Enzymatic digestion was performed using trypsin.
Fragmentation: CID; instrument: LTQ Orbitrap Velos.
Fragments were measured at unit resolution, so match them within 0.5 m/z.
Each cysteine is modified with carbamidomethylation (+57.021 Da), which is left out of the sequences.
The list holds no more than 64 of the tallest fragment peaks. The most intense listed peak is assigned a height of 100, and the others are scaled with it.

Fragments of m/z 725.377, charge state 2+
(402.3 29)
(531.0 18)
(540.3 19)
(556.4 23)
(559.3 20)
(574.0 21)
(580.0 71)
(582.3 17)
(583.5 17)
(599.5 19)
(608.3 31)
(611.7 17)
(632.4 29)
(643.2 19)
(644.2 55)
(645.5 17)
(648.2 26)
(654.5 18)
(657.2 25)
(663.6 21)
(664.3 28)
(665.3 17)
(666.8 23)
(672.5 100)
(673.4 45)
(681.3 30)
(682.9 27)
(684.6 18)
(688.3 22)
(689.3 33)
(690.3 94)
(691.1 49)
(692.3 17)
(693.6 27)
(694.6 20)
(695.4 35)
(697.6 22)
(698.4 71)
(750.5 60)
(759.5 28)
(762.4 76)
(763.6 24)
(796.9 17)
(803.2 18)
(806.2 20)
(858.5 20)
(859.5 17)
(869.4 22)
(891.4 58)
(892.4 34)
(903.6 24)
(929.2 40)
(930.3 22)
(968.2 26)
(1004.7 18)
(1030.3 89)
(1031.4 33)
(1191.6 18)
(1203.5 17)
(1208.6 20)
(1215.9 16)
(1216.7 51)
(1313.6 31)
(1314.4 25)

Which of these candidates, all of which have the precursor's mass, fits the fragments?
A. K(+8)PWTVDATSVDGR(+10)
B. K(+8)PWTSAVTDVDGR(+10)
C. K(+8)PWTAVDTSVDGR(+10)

The peptide is K(+8)PWTAVDTSVDGR(+10) (C). The b and y ion matches total 8 for A, 8 for B and 11 for C.

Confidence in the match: confident, 99%
What each peak is: 644.2 y6 | 759.5 y7 | 858.5 y8 | 929.2 y9 | 1030.3 y10 | 1216.7 y11 | 1313.6 y12 | 657.2 y12^2 | 806.2 b7 | 1208.6 b11 | 402.3 b3-H2O | 930.3 y9 M+1 | 1031.4 y10 M+1 | 1314.4 y12 M+1